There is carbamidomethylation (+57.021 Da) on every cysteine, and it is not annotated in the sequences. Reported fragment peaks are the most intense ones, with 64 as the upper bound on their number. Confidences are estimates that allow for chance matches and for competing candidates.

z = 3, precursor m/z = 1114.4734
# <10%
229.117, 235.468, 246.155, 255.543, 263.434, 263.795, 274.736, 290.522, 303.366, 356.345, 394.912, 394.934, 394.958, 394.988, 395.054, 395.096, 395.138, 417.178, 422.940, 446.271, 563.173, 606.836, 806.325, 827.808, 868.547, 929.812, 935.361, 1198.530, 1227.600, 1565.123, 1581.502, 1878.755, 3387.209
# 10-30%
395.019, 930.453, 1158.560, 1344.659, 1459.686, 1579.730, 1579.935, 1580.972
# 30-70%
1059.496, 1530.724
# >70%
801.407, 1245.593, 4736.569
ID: VEDESM[+15.9949]VEQQDGDM[+15.9949]SVADVSVEEPEESIAR (0.90)
Modified residues: oxidation on M6 and oxidation on M14
Theoretical neutral mass: 3340.4083 Da
Share of listed intensity explained: 56%
From protein: Putative p30 dbc protein (G4VSY1)
Species: Schistosoma mansoni
Precursor neutral mass: 3340.398 Da
Residues whose order the peaks leave open: V1-E2, D3-V7, Q9-V16, P24-E26, S27-I28, A29-R30
Peak labels:
b2 229.117
y2 246.155
y4 446.271
y7 801.407
b7 806.325
y8 930.453
b8 935.361
y9 1059.496
y10 1158.560
y11 1245.593
y12 1344.659
y13 1459.686
y14 1530.724

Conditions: The sample was obtained from Schistosoma mansoni. The sample: material: esophageal fragment of adult worm; time: adult, 45 days after mouse infection. enzyme=trypsin. Which instrument? Q Exactive HF.